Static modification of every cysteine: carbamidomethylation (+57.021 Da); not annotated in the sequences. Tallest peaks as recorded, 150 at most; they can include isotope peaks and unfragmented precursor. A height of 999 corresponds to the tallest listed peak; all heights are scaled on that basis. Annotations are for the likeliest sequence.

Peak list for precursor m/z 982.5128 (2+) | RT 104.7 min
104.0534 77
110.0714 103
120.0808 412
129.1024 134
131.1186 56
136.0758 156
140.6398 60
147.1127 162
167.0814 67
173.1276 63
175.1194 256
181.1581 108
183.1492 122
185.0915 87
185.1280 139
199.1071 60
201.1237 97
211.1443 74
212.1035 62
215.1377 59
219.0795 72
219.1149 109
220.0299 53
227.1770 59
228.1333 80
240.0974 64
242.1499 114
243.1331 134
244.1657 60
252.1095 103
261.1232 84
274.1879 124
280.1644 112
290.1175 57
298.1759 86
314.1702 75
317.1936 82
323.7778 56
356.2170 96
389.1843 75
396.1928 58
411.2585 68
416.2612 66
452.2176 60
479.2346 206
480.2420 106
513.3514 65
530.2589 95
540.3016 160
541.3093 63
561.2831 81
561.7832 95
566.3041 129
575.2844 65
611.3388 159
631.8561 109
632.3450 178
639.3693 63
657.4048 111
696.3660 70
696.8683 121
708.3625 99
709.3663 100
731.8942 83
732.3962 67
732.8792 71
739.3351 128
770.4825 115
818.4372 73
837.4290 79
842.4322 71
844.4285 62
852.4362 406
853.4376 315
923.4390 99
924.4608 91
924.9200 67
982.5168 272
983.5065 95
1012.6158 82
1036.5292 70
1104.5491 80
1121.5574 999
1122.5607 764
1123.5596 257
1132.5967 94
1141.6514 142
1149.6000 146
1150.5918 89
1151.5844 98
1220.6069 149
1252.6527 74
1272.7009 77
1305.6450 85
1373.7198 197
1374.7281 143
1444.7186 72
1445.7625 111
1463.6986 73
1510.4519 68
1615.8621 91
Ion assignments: y1 at 175.1194 | y3 at 317.1936 | y4 at 416.2612 | y6 at 657.4048 | y7 at 770.4825 | y9 at 1012.6158 | y10 at 1141.6514 | b6 at 575.2844 | b2-H2O at 185.0915 | precursor++ at 982.5168 | M immonium at 104.0534
Candidates:
1. TTMAGLTM[Oxidation]EELIQLVAAR (low)
2. TTM[Oxidation]AGLTMEELIQLVAAR (very low)

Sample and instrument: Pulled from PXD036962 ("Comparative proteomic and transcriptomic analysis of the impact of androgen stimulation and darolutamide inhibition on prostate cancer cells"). Sample: Homo sapiens. Experimental condition: strain: VCaP; material: prostate cancer cell line. For digestion, trypsin was used. Which instrument and fragmentation? Q Exactive Plus and HCD.